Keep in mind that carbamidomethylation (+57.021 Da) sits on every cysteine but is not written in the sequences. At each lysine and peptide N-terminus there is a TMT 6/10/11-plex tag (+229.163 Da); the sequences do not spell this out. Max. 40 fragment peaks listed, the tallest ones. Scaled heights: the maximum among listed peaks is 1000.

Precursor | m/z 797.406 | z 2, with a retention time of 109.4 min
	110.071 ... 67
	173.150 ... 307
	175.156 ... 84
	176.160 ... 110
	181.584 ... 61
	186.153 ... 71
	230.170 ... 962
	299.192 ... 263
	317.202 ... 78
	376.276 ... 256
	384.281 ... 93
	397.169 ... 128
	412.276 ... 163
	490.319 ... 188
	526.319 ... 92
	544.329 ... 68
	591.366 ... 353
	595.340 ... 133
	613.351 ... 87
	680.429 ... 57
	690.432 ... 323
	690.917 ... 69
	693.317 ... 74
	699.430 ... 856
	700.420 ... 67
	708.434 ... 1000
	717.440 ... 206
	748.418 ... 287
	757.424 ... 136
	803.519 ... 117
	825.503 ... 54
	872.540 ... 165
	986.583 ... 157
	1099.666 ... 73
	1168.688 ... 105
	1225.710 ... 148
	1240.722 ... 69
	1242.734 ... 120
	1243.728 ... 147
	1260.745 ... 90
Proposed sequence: S(+79.97)INS(+79.97)IVTNK, near certain
Mods: phosphorylation on S1 and phosphorylation on S4
Theoretical neutral mass: 1592.7982 Da
Matched intensity: 42%
Cleavages seen: 6 of 8
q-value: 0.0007
Protein's organism: Plasmodium falciparum
Stretches of unproven order: I2-S4
Assigned peaks:
- tag ion, 230.170
- y1, 376.276
- b1, 397.169
- b2-H3PO4, 412.276
- y2, 490.319
- b3-H3PO4, 526.319
- y3, 591.366
- y4, 690.432
- b4-H3PO4, 693.317
- p-H3PO4 2+, 748.418
- y5, 803.519
- y6-H3PO4, 872.540
- y7-H3PO4, 986.583
- y8-H3PO4, 1099.666

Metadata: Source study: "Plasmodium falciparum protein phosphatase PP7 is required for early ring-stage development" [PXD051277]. In terms of species, the sample is from Plasmodium falciparum 3D7. Saponin-lysed schizont pellets, urea lysis, LysC/trypsin digestion, TMT10plex labelling and pooling, SMOAC (TiO2 then Fe-NTA) phosphopeptide enrichment, basic reversed-phase fractionation; Orbitrap Eclipse with HCD MS2 or SPS-MS3 acquisition. Digestion protease: trypsin. Instrument and fragmentation method: Orbitrap Eclipse, HCD.